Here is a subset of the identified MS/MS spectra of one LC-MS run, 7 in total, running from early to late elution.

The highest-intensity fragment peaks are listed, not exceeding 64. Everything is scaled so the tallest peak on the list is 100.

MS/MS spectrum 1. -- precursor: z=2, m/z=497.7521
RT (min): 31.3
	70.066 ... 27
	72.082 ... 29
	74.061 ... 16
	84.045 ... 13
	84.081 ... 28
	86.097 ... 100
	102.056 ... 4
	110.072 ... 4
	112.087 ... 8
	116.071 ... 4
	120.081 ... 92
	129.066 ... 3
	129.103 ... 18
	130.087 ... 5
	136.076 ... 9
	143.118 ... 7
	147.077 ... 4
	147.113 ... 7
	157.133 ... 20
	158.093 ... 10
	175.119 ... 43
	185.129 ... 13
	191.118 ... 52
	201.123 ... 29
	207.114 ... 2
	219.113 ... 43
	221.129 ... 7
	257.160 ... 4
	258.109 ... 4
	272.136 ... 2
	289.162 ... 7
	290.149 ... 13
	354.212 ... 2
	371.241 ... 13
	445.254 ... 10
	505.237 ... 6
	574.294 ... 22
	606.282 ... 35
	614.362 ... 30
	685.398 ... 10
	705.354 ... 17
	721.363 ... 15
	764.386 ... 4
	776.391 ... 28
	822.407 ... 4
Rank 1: AFAVTSENR
Certainty: very strong
Competing matches: -
Intensity explained: 54%
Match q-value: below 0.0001
Fragment matches: 72.08 (immonium V), 74.06 (immonium T), 84.05 (immonium E-H2O), 102.06 (immonium E), 112.09 (immonium R-NH3), 120.08 (immonium F), 158.09 (y(1)-NH3), 175.12 (y(1)), 191.12 (a(2)), 201.12 (internal VT), 219.11 (b(2)), 272.14 (b(3)-H2O), 289.16 (y(2)), 290.15 (b(3)), 505.24 (y(4)), 606.28 (y(5)), 705.35 (y(6)), 776.39 (y(7))

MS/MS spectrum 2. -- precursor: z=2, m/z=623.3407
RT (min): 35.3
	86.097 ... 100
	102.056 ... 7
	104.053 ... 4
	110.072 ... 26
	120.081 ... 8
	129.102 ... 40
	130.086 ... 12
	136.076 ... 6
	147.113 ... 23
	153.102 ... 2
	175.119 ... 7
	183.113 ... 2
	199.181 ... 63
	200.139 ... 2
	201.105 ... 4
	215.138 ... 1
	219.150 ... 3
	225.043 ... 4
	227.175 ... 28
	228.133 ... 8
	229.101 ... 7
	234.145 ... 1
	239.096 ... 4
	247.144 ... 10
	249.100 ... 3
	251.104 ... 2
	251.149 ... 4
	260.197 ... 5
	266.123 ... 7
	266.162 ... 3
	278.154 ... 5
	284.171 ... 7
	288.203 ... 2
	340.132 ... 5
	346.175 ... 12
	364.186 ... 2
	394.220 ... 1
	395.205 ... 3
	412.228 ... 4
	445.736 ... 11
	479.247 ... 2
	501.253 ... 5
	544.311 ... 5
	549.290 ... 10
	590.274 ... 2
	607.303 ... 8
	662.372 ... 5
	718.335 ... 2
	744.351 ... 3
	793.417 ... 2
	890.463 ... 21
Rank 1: LLEPMLHQHK
Certainty: very strong
Competing matches: -
Intensity explained: 79%
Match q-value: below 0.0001
Fragment matches: 86.10 (immonium L/I), 102.06 (immonium E), 104.05 (immonium M), 110.07 (immonium H), 129.10 (y(1)-H2O), 130.09 (y(1)-NH3), 147.11 (y(1)), 199.18 (a(2)), 201.11 (internal PM-CO), 227.18 (b(2)), 229.10 (internal PM), 251.15 (internal LH), 266.12 (internal HQ), 266.16 (y(2)-H2O), 284.17 (y(2)), 394.22 (y(3)-H2O), 395.21 (y(3)-NH3), 412.23 (y(3)), 445.74 (y(7)++), 501.25 (y(8)-H2O++), 549.29 (y(4)), 607.30 (internal PMLHQ), 662.37 (y(5)), 793.42 (y(6)), 890.46 (y(7))

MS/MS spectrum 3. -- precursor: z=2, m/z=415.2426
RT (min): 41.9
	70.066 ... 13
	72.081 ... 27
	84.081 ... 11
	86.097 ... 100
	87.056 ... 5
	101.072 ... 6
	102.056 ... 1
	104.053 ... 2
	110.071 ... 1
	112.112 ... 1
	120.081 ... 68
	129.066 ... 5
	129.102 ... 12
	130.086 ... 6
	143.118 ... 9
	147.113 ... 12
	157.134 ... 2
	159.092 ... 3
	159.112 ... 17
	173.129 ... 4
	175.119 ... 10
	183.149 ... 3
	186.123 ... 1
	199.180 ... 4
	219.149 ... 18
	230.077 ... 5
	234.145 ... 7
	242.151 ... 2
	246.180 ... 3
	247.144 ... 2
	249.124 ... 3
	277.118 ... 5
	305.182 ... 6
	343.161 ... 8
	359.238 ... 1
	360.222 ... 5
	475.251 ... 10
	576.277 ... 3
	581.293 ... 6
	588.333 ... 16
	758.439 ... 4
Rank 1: AGLLDNVK
Certainty: very strong
Competing matches: -
Intensity explained: 55%
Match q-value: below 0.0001
Fragment matches: 72.08 (immonium V), 84.08 (immonium K-NH3), 86.10 (immonium L/I), 87.06 (immonium N), 101.07 (a(2)), 129.07 (b(2)), 129.10 (y(1)-H2O), 130.09 (y(1)-NH3), 147.11 (y(1)), 230.08 (internal DN), 242.15 (b(3)), 246.18 (y(2)), 343.16 (internal LDN), 360.22 (y(3)), 475.25 (y(4)), 588.33 (y(5)), 758.44 (y(7))

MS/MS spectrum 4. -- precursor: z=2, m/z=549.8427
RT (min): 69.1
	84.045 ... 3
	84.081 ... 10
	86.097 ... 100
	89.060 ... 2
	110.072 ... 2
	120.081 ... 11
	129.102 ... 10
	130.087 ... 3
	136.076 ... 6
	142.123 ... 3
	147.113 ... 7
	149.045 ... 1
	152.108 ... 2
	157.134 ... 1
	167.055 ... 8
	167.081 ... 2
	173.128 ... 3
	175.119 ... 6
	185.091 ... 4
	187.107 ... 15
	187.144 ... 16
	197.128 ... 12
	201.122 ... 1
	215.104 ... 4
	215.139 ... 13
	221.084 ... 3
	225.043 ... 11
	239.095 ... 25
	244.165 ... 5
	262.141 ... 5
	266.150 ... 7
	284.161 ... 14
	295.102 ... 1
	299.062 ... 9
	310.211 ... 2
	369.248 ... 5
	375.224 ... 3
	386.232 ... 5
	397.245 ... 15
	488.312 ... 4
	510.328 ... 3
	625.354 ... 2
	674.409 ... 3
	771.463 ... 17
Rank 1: LTIPSVLIDK
Certainty: very strong
Competing matches: -
Intensity explained: 71%
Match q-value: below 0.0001
Fragment matches: 84.08 (immonium K-NH3), 86.10 (immonium L/I), 129.10 (y(1)-H2O), 130.09 (y(1)-NH3), 147.11 (y(1)), 167.08 (internal PS-H2O), 185.09 (internal PS), 187.11 (internal SV), 187.14 (a(2)), 197.13 (b(2)-H2O), 215.14 (b(2)), 262.14 (y(2)), 266.15 (internal PSV-H2O), 284.16 (internal PSV), 310.21 (b(3)-H2O), 375.22 (y(3)), 386.23 (y(7)++), 397.25 (internal IPSV), 488.31 (y(4)), 510.33 (internal PSVLI), 625.35 (internal PSVLID), 674.41 (y(6)), 771.46 (y(7))

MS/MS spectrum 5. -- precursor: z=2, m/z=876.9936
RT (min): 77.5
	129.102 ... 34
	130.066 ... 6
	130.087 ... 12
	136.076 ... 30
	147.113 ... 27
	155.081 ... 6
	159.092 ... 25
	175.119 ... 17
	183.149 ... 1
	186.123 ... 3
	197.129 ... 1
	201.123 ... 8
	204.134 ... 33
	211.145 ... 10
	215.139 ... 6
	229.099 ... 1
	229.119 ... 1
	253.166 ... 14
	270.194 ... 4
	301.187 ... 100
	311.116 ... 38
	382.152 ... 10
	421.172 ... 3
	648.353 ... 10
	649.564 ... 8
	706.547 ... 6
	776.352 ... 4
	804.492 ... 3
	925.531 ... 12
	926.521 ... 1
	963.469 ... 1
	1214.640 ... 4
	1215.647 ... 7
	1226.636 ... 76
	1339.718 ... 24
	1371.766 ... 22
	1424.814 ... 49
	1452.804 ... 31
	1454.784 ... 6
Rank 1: LRPLVASMGWDLLPGK
Certainty: strong
Competing matches: -
Intensity explained: 72%
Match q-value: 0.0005
Fragment matches: 129.10 (y(1)-H2O), 130.09 (y(1)-NH3), 147.11 (y(1)), 155.08 (internal PG), 159.09 (immonium W), 183.15 (internal PL-CO), 186.12 (y(2)-H2O), 201.12 (internal DL-CO), 204.13 (y(2)), 211.15 (internal PL), 229.12 (internal DL), 253.17 (b(2)-NH3), 270.19 (b(2)), 301.19 (y(3)), 925.53 (b(9)), 1226.64 (b(11)), 1339.72 (b(12)), 1424.81 (a(13)), 1452.80 (b(13))

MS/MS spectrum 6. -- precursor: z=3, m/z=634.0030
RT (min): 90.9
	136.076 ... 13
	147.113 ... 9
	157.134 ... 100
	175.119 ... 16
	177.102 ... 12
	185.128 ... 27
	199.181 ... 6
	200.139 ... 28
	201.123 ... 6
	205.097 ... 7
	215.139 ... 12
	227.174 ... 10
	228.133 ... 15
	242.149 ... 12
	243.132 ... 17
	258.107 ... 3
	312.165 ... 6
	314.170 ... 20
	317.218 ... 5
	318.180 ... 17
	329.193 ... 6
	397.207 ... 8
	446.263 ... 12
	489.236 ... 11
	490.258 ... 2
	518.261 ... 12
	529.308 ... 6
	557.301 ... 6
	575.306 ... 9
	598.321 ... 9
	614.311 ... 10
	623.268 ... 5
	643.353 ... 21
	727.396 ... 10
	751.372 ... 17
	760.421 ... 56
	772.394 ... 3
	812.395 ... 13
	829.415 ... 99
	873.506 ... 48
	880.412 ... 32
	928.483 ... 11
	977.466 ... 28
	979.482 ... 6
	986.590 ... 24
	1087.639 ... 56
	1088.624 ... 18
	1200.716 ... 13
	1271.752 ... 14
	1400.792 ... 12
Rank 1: NIEQLLNFVGENSLGPR
Certainty: very strong
Competing matches: -
Intensity explained: 25%
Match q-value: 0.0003
Fragment matches: 175.12 (y(1)), 200.14 (a(2)), 228.13 (b(2)), 312.17 (y(3)-NH3), 329.19 (y(3)), 529.31 (y(5)), 598.32 (b(5)), 643.35 (y(6)), 772.39 (y(7)), 812.40 (y(8)-NH3), 829.42 (y(8)), 928.48 (y(9))

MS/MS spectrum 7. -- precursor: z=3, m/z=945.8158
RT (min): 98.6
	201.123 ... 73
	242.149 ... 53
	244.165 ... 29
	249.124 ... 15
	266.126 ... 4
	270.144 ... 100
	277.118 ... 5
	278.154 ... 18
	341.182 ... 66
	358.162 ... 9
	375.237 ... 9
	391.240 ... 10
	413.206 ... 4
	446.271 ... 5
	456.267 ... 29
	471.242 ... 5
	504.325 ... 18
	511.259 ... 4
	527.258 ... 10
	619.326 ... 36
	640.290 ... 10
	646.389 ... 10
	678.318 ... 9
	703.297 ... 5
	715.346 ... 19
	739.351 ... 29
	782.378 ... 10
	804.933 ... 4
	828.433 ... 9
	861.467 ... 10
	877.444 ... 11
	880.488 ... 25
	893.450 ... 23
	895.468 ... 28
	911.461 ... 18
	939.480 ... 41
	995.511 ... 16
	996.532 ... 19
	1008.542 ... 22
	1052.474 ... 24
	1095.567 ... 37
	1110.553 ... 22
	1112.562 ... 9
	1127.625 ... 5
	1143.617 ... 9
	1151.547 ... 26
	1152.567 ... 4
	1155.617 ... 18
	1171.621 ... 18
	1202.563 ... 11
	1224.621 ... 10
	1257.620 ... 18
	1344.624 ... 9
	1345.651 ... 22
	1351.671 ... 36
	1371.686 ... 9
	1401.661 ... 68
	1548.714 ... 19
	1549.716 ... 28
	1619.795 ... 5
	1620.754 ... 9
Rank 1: TVVC(+57.02)TIHQPSIDIFESFDELLLMK
Certainty: strong
Competing matches: -
Intensity explained: 24%
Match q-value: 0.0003
Fragment matches: 201.12 (b(2)), 278.15 (y(2)), 358.16 (internal DEL), 391.24 (y(3)), 413.21 (internal PSID), 471.24 (internal DELL), 504.33 (y(4)), 861.47 (y(7)), 939.48 (b(8)), 1008.54 (y(8)), 1095.57 (y(9)), 1224.62 (y(10)), 1351.67 (b(12)), 1371.69 (y(11))

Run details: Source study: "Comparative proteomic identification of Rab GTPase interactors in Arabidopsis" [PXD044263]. Organism of origin: Arabidopsis thaliana. The study sought candidate interactors of post-Golgi Rab GTPases in Arabidopsis roots. GFP-tagged RAB-A5c, RAB-A2a and RAB-G3f were pulled down with anti-GFP beads from crosslinked microsomes, with untagged wild-type Col-0 plants as control, about three replicates per line. Interactor lists were ranked by comparing the proteomes. Recorded for this sample: strain: Col-0; material: roots; treatment: naphthyl acetic acid; dose: 5 µM; time: 3 days after treatment (17 days growth); medium: 0.3x Murashige and Skoog, 1% sucrose, liquid; extract: anti-GFP co-immunoprecipitation of crosslinked microsomes. Protease used: trypsin. MS used: Q Exactive.